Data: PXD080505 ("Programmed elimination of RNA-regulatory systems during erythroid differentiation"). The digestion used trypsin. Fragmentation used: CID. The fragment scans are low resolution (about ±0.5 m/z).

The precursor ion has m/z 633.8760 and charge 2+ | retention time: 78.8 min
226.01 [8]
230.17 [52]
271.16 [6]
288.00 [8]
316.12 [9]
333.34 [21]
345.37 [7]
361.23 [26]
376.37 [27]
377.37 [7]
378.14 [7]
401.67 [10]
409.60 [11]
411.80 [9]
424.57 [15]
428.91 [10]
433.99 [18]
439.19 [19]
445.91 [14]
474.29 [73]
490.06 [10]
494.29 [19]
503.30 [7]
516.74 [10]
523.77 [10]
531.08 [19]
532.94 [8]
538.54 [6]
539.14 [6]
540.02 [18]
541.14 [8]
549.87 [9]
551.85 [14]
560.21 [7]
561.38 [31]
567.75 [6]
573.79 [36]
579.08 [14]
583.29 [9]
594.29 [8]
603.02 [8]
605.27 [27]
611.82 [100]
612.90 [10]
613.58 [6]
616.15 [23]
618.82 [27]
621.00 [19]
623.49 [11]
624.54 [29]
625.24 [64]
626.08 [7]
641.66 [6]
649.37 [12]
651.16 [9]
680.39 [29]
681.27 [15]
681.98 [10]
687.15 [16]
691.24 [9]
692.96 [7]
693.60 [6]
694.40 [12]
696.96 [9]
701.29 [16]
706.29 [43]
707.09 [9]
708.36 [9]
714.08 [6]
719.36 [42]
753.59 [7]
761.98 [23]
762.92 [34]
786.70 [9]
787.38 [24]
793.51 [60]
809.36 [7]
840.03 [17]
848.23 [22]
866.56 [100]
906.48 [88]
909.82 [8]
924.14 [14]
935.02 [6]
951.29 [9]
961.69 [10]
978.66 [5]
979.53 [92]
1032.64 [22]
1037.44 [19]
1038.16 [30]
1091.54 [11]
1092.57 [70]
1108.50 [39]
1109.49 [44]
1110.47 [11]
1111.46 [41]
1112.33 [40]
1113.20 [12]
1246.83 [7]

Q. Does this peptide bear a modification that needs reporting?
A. Yes, list a TMT 6/10/11-plex tag on the N-terminus.

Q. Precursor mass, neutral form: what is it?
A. Applying (m/z − 1.00728) × 2 yields 1265.737 Da.

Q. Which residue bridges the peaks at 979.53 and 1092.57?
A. The spacing of 113.04 matches leucine or isoleucine (L/I), whose residue mass is 113.08.

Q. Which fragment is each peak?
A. 271.16 y(2)-NH3, 288.00 y(2), 333.34 a(1), 361.23 b(1), 474.29 b(2), 561.38 b(3), 625.24 precursor-H2O^2, 649.37 y(5), 701.29 b(5)-H2O, 706.29 y(6), 719.36 b(5), 793.51 y(7), 866.56 b(6), 906.48 y(8), 979.53 b(7), 1092.57 b(8)

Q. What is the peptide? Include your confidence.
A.
#1 (+229.16)-MLSGTFLLR (0.99)

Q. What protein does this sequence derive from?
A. Signal transducer and activator of transcription 2 (Stat2, Q9WVL2, Mus musculus), residues 592 to 600.

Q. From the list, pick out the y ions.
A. y2, y5, y6, y7 and y8.